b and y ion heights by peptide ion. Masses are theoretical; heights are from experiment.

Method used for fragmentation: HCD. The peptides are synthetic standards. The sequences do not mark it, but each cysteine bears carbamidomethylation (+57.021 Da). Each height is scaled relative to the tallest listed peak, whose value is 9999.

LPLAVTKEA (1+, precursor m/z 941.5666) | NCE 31
211.144[3401] (b2)
324.228[2400] (b3)
347.193[2700] (y3)
395.265[9999] (b4)
448.240[3999] (y4)
494.334[7597] (b5)
547.309[2099] (y5)
595.381[3000] (b6)
618.346[1500] (y6)
723.476[4799] (b7)
828.483[1500] (y8)
852.519[4899] (b8)

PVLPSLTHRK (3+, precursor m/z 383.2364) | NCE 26
147.113[200] (y1)
197.128[2600] (b2)
220.640[400] (y3²⁺)
271.164[900] (y4²⁺)
303.214[400] (y2)
310.213[1200] (b3)
327.706[300] (y5²⁺)
371.222[800] (y6²⁺)
419.748[9999] (y7²⁺)
440.273[1700] (y3)
476.290[5600] (y8²⁺)
494.297[1100] (b5)
525.825[1100] (y9²⁺)
541.320[3100] (y4)
607.381[200] (b6)
654.405[800] (y5)
741.437[1600] (y6)
838.489[1999] (y7)

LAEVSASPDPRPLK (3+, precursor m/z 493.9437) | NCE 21
147.113[100] (y1)
185.128[3601] (b2)
305.705[4399] (y5²⁺)
314.171[1800] (b3)
411.745[1000] (y7²⁺)
413.239[700] (b4)
455.261[1300] (y8²⁺)
490.780[1500] (y9²⁺)
500.271[200] (b5)
534.296[6000] (y10²⁺)
571.309[200] (b6)
583.830[4299] (y11²⁺)
610.404[2199] (y5)
648.351[9999] (y12²⁺)
658.341[300] (b7)
683.870[3701] (y13²⁺)
822.483[500] (y7)
870.420[400] (b9)
909.515[100] (y8)
1067.584[100] (y10)

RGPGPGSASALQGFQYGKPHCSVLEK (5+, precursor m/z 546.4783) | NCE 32
147.113[1800] (y1)
214.130[300] (b2)
233.132[200] (b5²⁺)
261.643[900] (b6²⁺)
276.155[1000] (y2)
305.159[1500] (b7²⁺)
311.183[300] (b3)
340.677[200] (b8²⁺)
368.204[9999] (b4)
384.193[700] (b9²⁺)
389.239[900] (y3)
476.254[500] (b11²⁺)
482.578[200] (y12³⁺)
485.245[1800] (y8²⁺)
522.278[4199] (b6)
531.601[300] (y13³⁺)
540.283[300] (b12²⁺)
549.292[600] (y9²⁺)
550.608[500] (y14³⁺)
568.794[300] (b13²⁺)
575.340[500] (y5)
577.803[2500] (y10²⁺)
587.301[2500] (b18³⁺)
593.294[1200] (y15³⁺)
609.310[3999] (b7)
619.652[1300] (b19³⁺)
630.989[1600] (y16³⁺)
642.328[300] (b14²⁺)
659.335[4199] (y11²⁺)
680.347[2099] (b8)
683.679[900] (y18³⁺)
707.358[200] (y19³⁺)
723.364[1800] (y12²⁺)
735.371[1100] (y6)
736.369[600] (y20³⁺)
767.379[900] (b9)
796.898[1400] (y13²⁺)
816.400[900] (b17²⁺)
825.409[7299] (y14²⁺)
838.417[1800] (b10)
872.429[900] (y7)
880.447[600] (b18²⁺)
889.438[2900] (y15²⁺)
945.980[1100] (y16²⁺)
951.501[600] (b11)
969.482[4499] (y8)
981.499[400] (y17²⁺)
1097.577[300] (y9)
1154.599[900] (y10)
1317.662[600] (y11)

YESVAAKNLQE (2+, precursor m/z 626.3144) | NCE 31
148.060[3501] (y1)
276.119[1500] (y2)
293.113[9999] (b2)
380.145[4399] (b3)
488.759[600] (b9²⁺)
631.341[2700] (y5)
702.378[3701] (y6)
749.383[500] (b7)
773.415[7797] (y7)
863.426[700] (b8)
872.484[1800] (y8)
959.516[7597] (y9)
976.510[1600] (b9)
1088.558[600] (y10)

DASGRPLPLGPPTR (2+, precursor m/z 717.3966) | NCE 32
175.119[700] (y1)
187.071[400] (b2)
274.103[100] (b3)
369.219[100] (y7²⁺)
470.272[300] (y4)
487.226[1000] (b5)
527.294[300] (y5)
552.338[100] (y10²⁺)
580.849[100] (y11²⁺)
624.365[200] (y12²⁺)
659.883[9999] (y13²⁺)
697.363[300] (b7)
737.430[1100] (y7)
850.515[100] (y8)
907.500[200] (b9)
947.567[2600] (y9)
964.521[700] (b10)
1259.674[200] (b13)

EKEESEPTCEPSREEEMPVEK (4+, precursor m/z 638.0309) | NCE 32
147.113[1500] (y1)
236.642[200] (y4²⁺)
258.145[1800] (b2)
276.155[1899] (y2)
375.224[200] (y3)
387.187[400] (b3)
415.182[300] (b7²⁺)
444.215[700] (y11³⁺)
465.706[200] (b8²⁺)
472.277[2800] (y4)
516.230[400] (b4)
540.573[100] (y13³⁺)
574.255[200] (y14³⁺)
603.262[400] (b5)
603.317[500] (y5)
606.606[3501] (y15³⁺)
617.293[400] (y10²⁺)
665.819[9999] (y11²⁺)
730.340[2700] (y12²⁺)
732.305[1700] (b6)
810.356[5200] (y13²⁺)
860.879[2500] (y14²⁺)
909.406[2600] (y15²⁺)
930.405[300] (b8)
990.445[200] (y8)
1330.631[100] (y11)